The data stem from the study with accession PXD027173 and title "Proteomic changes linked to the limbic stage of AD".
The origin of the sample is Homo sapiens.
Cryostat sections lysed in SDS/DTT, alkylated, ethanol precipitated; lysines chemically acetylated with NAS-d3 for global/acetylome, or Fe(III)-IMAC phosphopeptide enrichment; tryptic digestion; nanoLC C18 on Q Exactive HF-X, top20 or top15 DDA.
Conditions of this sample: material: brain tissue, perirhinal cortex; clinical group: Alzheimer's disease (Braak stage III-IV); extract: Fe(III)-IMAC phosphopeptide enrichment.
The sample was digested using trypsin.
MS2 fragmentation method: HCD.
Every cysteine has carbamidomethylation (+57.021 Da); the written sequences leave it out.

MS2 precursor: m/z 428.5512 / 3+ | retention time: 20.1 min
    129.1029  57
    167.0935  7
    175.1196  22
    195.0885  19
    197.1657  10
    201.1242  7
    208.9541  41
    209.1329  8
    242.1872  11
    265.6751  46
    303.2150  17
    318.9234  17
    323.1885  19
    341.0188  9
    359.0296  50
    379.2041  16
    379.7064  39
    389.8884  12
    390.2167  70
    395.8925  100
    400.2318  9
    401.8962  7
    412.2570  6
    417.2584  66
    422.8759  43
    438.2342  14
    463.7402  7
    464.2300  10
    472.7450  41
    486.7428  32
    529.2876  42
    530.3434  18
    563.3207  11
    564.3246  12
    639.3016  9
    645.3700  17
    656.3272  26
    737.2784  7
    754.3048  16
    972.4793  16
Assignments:
- y1, 175.1196
- y2, 303.2150
- y3, 417.2584
- y3 2+, 209.1329
- y4, 530.3434
- y4 2+, 265.6751
- y5, 645.3700
- y5 2+, 323.1885
- y7 2+, 438.2342
- b2, 242.1872
- b6, 754.3048
- y3-NH3, 400.2318
- y8-H3PO4 2+, 472.7450
- y9-H3PO4 2+, 529.2876
- b4-H3PO4, 412.2570
- b6-H3PO4, 656.3272
- b6-NH3, 737.2784
- parent-H3PO4 3+, 395.8925
- parent-NH3 3+, 422.8759
Best hit: KIS(+79.97)TEDINKR
ID confidence: probable, 95%
PTMs: phosphorylation on S3; Elemental formula: C50H91N16O21P; Precursor mass error: +2.8 ppm; Backbone bonds with an ion: 7 of 9; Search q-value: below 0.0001; From protein: Cyclin-dependent kinase 16 (CDK16, Q00536); Location: 108-117; Protein's organism: Homo sapiens; Order not shown by the fragments: K1-I2, T4-E5